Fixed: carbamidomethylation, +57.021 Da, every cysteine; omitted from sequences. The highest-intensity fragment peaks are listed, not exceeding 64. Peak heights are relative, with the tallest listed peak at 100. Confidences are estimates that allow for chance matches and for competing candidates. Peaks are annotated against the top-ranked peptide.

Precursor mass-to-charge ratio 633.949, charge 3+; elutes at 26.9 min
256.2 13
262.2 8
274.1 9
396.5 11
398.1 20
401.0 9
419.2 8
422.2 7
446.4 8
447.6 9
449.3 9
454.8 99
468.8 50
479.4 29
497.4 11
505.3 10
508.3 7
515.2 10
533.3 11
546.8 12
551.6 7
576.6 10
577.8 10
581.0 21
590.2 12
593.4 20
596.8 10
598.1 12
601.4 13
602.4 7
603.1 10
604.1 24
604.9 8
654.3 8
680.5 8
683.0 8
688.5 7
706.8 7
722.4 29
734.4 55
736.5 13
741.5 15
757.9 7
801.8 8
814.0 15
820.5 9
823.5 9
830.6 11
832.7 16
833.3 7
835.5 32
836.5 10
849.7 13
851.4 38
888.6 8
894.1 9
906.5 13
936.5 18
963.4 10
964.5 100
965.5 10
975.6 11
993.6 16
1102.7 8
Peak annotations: 262.2: y2+, 593.4: y5+, 722.4: y6+, 851.4: y7+, 964.5: y8+, 706.8: y12++, 814.0: y14++, 894.1: y15++, 419.2: b7++, 936.5: b8+, 468.8: b8++, 590.2: b10++, 654.3: b11++, 833.3: y7-H2O+, 256.2: b2-H2O+, 581.0: y10++ or b10-H2O++, 965.5: y8+ M+1
Top hit: LCNTHNPVIEEN(+0.98)SEDK
Conf.: 0.80
Observed mass: 1898.825 Da

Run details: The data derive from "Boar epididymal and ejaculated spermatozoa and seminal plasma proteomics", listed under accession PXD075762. The sample comes from Sus scrofa domesticus. Recorded for this sample: strain: Pietrain; material: epididymal spermatozoa; health: mature fertile; fraction: gel band 18; extract: SDS extraction, SDS-PAGE in-gel tryptic digest. Enzymatic digestion was performed using trypsin. Peptides were fragmented with CID and the spectra were recorded on LTQ Orbitrap Velos. Fragment masses are of low resolution, good to about 0.5 m/z.